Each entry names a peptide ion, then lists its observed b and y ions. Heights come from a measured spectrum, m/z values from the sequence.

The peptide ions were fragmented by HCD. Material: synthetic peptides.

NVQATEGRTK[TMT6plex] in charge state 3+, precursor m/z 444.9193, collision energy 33
(214.119,70) [b2]
(345.727,110) [y4(2+)]
(376.276,90) [y1]
(410.248,70) [y5(2+)]
(460.772,110) [y6(2+)]
(477.323,30) [y2]
(496.290,440) [y7(2+)]
(560.320,999) [y8(2+)]
(609.854,40) [y9(2+)]

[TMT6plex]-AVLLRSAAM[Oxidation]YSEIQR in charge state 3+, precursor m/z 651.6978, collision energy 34
(175.119,999) [y1]
(301.207,230) [b1]
(391.776,384) [b5(2+)]
(400.276,154) [b2]
(416.262,461) [y3]
(506.329,154) [b8(2+)]
(513.360,384) [b3]
(545.304,154) [y4]
(579.847,154) [b9(2+)]
(626.444,230) [b4]
(632.336,384) [y5]
(661.379,154) [b10(2+)]
(704.895,77) [b11(2+)]
(769.416,692) [b12(2+)]
(795.400,384) [y6]
(825.958,154) [b13(2+)]
(826.943,77) [y14(2+)]
(889.987,77) [b14(2+)]

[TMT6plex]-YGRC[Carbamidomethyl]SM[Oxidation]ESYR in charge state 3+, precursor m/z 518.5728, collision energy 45
(175.119,999) [y1]
(303.682,390) [b3(2+)]
(338.182,270) [y2]
(383.697,70) [b4(2+)]
(393.234,280) [b1]
(425.214,609) [y3]
(427.213,150) [b5(2+)]
(450.255,330) [b2]
(500.731,20) [b6(2+)]
(554.257,410) [y4]
(565.252,20) [b7(2+)]
(606.356,100) [b3]
(608.768,20) [b8(2+)]

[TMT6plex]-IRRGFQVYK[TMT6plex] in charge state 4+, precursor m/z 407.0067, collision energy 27
(270.173,90) [y2(2+)]
(287.187,40) [b5(3+)]
(329.873,549) [b6(3+)]
(362.896,260) [b7(3+)]
(376.276,999) [y1]
(417.250,200) [b8(3+)]
(430.277,180) [b5(2+)]
(494.306,230) [b6(2+)]
(539.339,729) [y2]
(543.840,190) [b7(2+)]
(625.372,30) [b8(2+)]
(638.407,110) [y3]

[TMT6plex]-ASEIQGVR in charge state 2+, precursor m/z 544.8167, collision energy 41
(175.119,999) [y1]
(274.187,40) [y2]
(301.207,210) [b1]
(331.209,100) [y3]
(388.239,140) [b2]
(459.267,80) [y4]
(517.282,789) [b3]
(572.352,250) [y5]
(630.366,400) [b4]
(701.394,60) [y6]
(758.425,200) [b5]
(788.426,180) [y7]
(815.446,370) [b6]

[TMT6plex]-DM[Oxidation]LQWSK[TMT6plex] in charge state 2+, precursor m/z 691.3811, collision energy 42
(345.197,999) [b1]
(376.276,569) [y1]
(463.308,609) [y2]
(492.233,90) [b2]
(605.317,50) [b3]
(649.387,390) [y3]
(733.375,70) [b4]
(777.446,120) [y4]
(890.530,80) [y5]
(919.455,20) [b5]

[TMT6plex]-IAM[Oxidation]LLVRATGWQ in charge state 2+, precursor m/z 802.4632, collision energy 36
(147.076,320) [y1]
(333.156,130) [y2]
(343.254,999) [b1]
(390.177,50) [y3]
(414.291,529) [b2]
(491.225,30) [y4]
(521.836,80) [b7(2+)]
(561.327,130) [b3]
(636.389,40) [b10(2+)]
(674.411,130) [b4]
(718.363,130) [y6]
(729.429,130) [b11(2+)]
(787.495,130) [b5]
(817.432,130) [y7]
(886.563,70) [b6]
(930.516,210) [y8]
(1043.600,240) [y9]
(1261.672,120) [y11]

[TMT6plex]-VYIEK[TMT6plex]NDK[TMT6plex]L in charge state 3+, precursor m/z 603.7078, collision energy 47
(329.239,999) [b1]
(489.360,819) [y2]
(492.302,919) [b2]
(538.347,30) [y5(2+)]
(602.869,80) [y6(2+)]
(603.368,120) [b6(2+)]
(604.387,110) [y3]
(605.386,340) [b3]
(660.882,160) [b7(2+)]
(718.430,160) [y4]
(734.429,290) [b4]
(740.942,70) [y8(2+)]

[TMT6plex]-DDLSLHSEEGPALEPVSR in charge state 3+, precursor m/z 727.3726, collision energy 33
(175.119,180) [y1]
(262.151,50) [y2]
(345.197,80) [b1]
(361.219,10) [y3]
(434.748,80) [y8(2+)]
(455.745,609) [b6(2+)]
(458.272,709) [y4]
(460.224,280) [b2]
(499.261,470) [b7(2+)]
(563.783,320) [b8(2+)]
(573.308,140) [b3]
(587.315,200) [y5]
(628.304,350) [b9(2+)]
(656.815,290) [b10(2+)]
(660.340,619) [b4]
(700.399,190) [y6]
(704.347,100) [y13(2+)]
(705.341,140) [b11(2+)]
(740.859,130) [b12(2+)]
(771.436,110) [y7]
(773.424,999) [b5]
(797.402,40) [b13(2+)]
(861.923,40) [b14(2+)]
(868.489,380) [y8]
(910.483,100) [b6]
(918.460,20) [y17(2+)]
(925.510,490) [y9]
(997.515,20) [b7]
(1054.553,220) [y10]
(1126.558,20) [b8]
(1183.595,110) [y11]
(1255.600,20) [b9]
(1270.627,220) [y12]
(1312.622,20) [b10]